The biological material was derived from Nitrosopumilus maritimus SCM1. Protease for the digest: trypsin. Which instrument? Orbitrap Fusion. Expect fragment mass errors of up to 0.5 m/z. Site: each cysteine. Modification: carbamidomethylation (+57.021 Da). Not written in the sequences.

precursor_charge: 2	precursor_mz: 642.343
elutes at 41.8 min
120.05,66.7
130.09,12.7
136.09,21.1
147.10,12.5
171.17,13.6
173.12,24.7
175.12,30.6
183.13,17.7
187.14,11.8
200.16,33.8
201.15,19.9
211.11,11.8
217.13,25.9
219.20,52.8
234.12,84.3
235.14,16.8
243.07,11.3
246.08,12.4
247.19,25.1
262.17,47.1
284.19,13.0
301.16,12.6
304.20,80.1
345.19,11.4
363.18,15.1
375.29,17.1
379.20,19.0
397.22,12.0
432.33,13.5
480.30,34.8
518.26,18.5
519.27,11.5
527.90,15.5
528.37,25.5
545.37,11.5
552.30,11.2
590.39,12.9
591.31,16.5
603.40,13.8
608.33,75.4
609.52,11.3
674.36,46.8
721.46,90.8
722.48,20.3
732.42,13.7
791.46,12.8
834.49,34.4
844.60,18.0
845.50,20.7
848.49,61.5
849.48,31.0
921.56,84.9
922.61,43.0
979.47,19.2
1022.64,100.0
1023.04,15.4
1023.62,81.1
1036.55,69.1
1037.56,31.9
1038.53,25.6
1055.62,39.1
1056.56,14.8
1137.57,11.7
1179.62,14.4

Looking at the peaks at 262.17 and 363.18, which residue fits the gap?
The distance between the peaks is 101.01, which fits the residue mass of threonine (T), 101.05.

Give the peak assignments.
{"y1": 175.12, "y3": 379.20, "y4": 480.30, "y5": 608.33, "y6": 721.46, "y7": 834.49, "y8": 921.56, "y9": 1022.64, "b2": 262.17, "b3": 363.18, "y5-H2O": 590.39, "y5-NH3": 591.31, "b3-H2O": 345.19, "b5-H2O": 545.37, "a2": 234.12, "imm F": 120.05, "y5 iso1": 609.52, "y6 iso1": 722.48, "y8 iso1": 922.61}

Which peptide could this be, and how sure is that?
{"NFTSLIQTFGR": "very strong, 99%"}

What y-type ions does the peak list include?
y1, y3, y4, y5, y6, y7, y8 and y9.

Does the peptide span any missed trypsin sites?
Zero.

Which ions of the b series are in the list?
b2 and b3.

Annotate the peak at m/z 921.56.
The ion observed at m/z 921.56 is y8. It represents the last 8 residues (SLIQTFGR), charge 1+.